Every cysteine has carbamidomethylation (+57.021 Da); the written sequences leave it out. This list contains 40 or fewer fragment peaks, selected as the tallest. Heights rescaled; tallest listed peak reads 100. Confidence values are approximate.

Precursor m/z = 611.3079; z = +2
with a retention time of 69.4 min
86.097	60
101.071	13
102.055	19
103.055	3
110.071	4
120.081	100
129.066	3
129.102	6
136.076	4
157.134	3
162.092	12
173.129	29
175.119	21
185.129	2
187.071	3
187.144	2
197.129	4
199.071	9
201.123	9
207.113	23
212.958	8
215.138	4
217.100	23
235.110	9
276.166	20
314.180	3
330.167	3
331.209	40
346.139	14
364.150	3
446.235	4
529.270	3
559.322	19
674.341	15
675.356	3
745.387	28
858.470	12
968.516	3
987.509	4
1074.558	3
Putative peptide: FSELADLDGVR
Conf.: 0.99
Chemical formula: C53H84N14O19 | Precursor mass error: -2.0 ppm | Explained intensity: 75% | Bond coverage: 9 of 10 | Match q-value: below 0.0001 | Residues whose order the peaks leave open: G9-V10
What each peak is:
86.097	60 "L/I immonium"
101.071	13 "unknown"
102.055	19 "E immonium"
103.055	3 "unknown"
110.071	4 "unknown"
120.081	100 "F immonium"
129.066	3 "unknown"
129.102	6 "unknown"
136.076	4 "unknown"
157.134	3 "internal-LA-CO"
162.092	12 "unknown"
173.129	29 "unknown"
175.119	21 "y1+"
185.129	2 "internal-LA"
187.071	3 "internal-AD"
187.144	2 "unknown"
197.129	4 "unknown"
199.071	9 "unknown"
201.123	9 "unknown"
207.113	23 "a2+"
212.958	8 "unknown"
215.138	4 "unknown"
217.100	23 "b2-H2O+"
235.110	9 "b2+"
276.166	20 "unknown"
314.180	3 "y3-NH3+"
330.167	3 "internal-SEL"
331.209	40 "y3+"
346.139	14 "b3-H2O+"
364.150	3 "b3+"
446.235	4 "y4+"
529.270	3 "y10-NH3++"
559.322	19 "y5+"
674.341	15 "y6+"
675.356	3 "unknown"
745.387	28 "y7+"
858.470	12 "y8+"
968.516	3 "unknown"
987.509	4 "y9+"
1074.558	3 "y10+"

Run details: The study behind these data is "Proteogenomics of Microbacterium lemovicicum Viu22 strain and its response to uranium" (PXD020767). Sample organism: Microbacterium sp. LEw-1055. Conditions of this sample: strain: Viu22. Protein digestion was performed with trypsin. Run on Q Exactive HF.